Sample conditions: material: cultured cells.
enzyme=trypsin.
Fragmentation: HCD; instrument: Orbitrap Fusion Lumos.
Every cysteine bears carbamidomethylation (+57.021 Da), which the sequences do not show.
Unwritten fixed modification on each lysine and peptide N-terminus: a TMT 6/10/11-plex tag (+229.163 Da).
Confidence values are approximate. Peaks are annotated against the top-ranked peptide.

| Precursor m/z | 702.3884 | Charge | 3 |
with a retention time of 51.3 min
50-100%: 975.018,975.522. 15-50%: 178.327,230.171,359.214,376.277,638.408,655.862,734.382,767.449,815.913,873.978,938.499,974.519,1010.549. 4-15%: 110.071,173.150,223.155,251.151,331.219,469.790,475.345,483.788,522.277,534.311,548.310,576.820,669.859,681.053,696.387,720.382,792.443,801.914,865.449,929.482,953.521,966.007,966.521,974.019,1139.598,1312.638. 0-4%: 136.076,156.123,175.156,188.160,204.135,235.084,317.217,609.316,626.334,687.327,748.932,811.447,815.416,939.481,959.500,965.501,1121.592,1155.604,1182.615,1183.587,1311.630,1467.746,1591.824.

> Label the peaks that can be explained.
* 376.277 = y1
* 475.345 = y2
* 638.408 = y3
* 767.449 = y4
* 1010.549 = y6
* 1139.598 = y7
* 748.932 = y8^2
* 792.443 = y9^2
* 873.978 = y10^2
* 359.214 = b1
* 522.277 = b2
* 483.788 = b4^2
* 548.310 = b5^2
* 576.820 = b6^2
* 669.859 = b7^2
* 1467.746 = b8
* 734.382 = b8^2
* 815.913 = b9^2
* 865.449 = b10^2
* 1121.592 = y7-18
* 331.219 = a1
* 696.387 = prec-18^3
* 136.076 = imm(Y)
* 230.171 = whole tag

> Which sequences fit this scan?
- EYSKEGWEYVK (confident)

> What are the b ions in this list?
b1, b2, b4, b5, b6, b7, b8, b9 and b10.

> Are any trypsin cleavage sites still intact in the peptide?
After K4; 1 in total.

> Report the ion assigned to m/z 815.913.
The ion at m/z 815.913 is b9^2, corresponding to the first 9 residues (EYSKEGWEY), charge 2+.